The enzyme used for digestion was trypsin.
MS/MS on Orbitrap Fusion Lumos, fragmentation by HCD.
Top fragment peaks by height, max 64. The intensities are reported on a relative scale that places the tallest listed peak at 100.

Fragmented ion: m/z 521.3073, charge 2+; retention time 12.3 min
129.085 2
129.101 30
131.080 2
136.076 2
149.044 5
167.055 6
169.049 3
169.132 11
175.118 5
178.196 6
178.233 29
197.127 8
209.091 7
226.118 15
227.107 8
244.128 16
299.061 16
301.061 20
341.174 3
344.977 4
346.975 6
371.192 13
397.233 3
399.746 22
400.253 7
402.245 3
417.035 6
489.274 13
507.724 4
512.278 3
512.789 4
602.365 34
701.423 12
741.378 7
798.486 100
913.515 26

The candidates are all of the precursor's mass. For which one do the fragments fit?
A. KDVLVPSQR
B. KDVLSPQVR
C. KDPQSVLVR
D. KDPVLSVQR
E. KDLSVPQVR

Candidate D, KDPVLSVQR.

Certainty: 0.99
Interpreted peaks: 169.132 internal PV-CO, 175.118 y1, 197.127 internal PV, 226.118 b2-H2O, 227.107 b2-NH3, 244.128 b2, 399.746 y7++, 402.245 y3, 489.274 y4, 512.789 precursor-NH3++, 602.365 y5, 701.423 y6, 798.486 y7, 913.515 y8